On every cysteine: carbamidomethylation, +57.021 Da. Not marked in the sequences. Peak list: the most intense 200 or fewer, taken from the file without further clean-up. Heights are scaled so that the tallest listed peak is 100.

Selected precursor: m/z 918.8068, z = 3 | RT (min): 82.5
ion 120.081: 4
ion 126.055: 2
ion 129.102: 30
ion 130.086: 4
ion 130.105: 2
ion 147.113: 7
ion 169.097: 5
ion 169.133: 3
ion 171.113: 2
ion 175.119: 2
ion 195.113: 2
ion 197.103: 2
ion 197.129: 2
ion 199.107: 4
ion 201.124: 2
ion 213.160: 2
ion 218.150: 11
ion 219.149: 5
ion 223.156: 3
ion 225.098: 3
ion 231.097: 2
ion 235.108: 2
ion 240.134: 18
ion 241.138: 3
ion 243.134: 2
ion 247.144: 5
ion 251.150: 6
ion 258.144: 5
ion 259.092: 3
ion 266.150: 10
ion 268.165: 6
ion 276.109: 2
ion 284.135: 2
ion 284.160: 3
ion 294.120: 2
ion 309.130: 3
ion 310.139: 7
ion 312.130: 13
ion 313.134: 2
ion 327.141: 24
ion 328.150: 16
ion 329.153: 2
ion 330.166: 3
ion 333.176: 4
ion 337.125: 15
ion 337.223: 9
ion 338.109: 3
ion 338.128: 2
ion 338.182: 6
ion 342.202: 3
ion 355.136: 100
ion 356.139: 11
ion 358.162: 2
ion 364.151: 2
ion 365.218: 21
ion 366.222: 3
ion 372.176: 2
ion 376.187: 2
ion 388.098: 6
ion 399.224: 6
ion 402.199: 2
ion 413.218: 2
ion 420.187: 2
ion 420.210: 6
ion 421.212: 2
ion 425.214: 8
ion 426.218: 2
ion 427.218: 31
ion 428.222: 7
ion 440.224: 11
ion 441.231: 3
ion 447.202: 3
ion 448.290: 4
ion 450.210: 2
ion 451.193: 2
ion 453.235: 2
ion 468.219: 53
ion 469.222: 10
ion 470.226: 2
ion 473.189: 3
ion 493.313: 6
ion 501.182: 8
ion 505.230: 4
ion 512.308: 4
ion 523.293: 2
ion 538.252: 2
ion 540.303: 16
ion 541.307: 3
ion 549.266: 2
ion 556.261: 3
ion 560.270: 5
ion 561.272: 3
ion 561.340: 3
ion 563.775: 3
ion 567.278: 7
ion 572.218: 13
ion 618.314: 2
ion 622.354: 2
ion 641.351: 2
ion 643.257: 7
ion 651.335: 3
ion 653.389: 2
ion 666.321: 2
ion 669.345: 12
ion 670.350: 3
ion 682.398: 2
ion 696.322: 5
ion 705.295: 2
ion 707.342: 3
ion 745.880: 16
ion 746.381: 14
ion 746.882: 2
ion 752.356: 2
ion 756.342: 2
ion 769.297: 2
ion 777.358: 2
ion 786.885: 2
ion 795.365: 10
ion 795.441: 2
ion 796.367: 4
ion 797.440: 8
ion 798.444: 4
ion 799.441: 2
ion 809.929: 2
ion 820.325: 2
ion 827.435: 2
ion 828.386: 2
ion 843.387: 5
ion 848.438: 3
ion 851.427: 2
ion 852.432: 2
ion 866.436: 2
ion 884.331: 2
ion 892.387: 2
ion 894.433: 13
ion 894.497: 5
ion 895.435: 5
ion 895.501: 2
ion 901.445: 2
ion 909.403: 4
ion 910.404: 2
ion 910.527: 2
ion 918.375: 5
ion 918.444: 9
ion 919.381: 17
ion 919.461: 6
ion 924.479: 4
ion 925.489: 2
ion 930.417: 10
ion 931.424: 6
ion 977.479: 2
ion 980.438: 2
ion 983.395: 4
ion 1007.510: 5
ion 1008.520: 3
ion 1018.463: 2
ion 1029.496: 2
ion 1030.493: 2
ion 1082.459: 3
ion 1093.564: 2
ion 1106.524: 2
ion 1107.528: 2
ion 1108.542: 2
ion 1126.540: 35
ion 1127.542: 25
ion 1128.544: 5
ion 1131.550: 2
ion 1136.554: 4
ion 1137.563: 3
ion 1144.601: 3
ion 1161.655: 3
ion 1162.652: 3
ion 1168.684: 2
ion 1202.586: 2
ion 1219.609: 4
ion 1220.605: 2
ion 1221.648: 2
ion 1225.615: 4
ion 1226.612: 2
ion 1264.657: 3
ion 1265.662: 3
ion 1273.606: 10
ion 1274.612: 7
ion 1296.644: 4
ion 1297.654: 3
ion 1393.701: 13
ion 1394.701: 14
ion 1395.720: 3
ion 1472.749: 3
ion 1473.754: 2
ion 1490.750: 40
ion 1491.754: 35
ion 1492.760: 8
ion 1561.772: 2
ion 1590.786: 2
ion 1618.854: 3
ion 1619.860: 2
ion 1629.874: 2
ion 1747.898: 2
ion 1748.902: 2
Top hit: [+43.0058]-SSHLPTEVIEKPPAVPVSFEFSDAK
Chance of being right: 0.99
Intensity explained: 73%; Backbone bonds with an ion: 21 of 24; Protein: Microtubule-associated protein 1B (MAP1B, P46821)
Fragment annotation:
120.081 immonium F
129.102 y1-H2O
130.086 y1-NH3
130.105 y1-H2O 13C
147.113 y1
169.097 internal PA
169.133 internal VP-CO
171.113 internal AV
195.113 internal PP
197.103 internal SH-CO
197.129 internal VP
199.107 internal PT
201.124 y2-NH3
213.160 internal VI
218.150 y2
223.156 internal HL-CO
225.098 internal SH
231.097 internal TE
235.108 internal SF
240.134 internal EK-H2O
241.138 internal EK-H2O 13C
243.134 internal IE
251.150 internal HL
258.144 internal EK
266.150 internal PPA
268.165 internal PAV
284.160 internal PVS
310.139 internal PTE-H2O
327.141 a3
328.150 internal PTE
329.153 internal PTE 13C
330.166 internal TEV
333.176 y3
337.125 b3-H2O
338.128 b3-H2O 13C
338.182 internal SHL
342.202 internal EVI
355.136 b3
356.139 b3 13C
364.151 internal SFE
365.218 internal PPAV
366.222 internal PPAV 13C
402.199 y4-H2O
420.210 y4
421.212 y4 13C
427.218 internal PTEV
428.222 internal PTEV 13C
440.224 a4
441.231 internal LPTE
450.210 b4-H2O
468.219 b4
469.222 b4 13C
470.226 b4 13C2
540.303 internal PTEVI
541.307 internal PTEVI 13C
549.266 y5-H2O
560.270 internal PVSFE
561.272 internal PVSFE 13C
561.340 internal PPAVPV
563.775 y10++
567.278 y5
666.321 b6
669.345 internal PTEVIE
670.350 internal PTEVIE 13C
696.322 y6
707.342 internal PVSFEF
745.880 y14++
746.381 y14++ 13C
746.882 y14++ 13C2
777.358 b7-H2O
795.365 b7
796.367 b7 13C
809.929 y15++
843.387 y7
866.436 a8
894.433 b8
895.435 b8 13C
930.417 y8
931.424 y8 13C
1007.510 b9
1008.520 b9 13C
1029.496 y9
1030.493 y9 13C
1108.542 y10-H2O
1126.540 y10
1127.542 y10 13C
1128.544 y10 13C2
1136.554 b10
1137.563 b10 13C
1225.615 y11
1226.612 y11 13C
1264.657 b11
1265.662 b11 13C
1296.644 y12
1297.654 y12 13C
1393.701 y13
1394.701 y13 13C
1472.749 y14-H2O
1473.754 y14-H2O 13C
1490.750 y14
1491.754 y14 13C
1492.760 y14 13C2
1618.854 y15
1619.860 y15 13C
1747.898 y16
1748.902 y16 13C

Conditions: This one is from Homo sapiens. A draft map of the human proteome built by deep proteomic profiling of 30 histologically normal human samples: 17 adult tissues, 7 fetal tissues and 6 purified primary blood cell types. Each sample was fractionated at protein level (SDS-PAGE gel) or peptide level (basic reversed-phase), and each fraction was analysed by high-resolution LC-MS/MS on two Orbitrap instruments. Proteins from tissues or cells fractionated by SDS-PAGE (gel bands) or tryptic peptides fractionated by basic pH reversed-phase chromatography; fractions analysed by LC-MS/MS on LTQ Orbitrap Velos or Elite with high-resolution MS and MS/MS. Sample conditions: clinical group: histologically normal; time: fetal; material: brain; extract: basic reversed-phase peptide fractionation; method: basic reversed-phase fractionation, LTQ Orbitrap Elite; fraction: 19. Protein cleavage by trypsin. Fragmentation by HCD.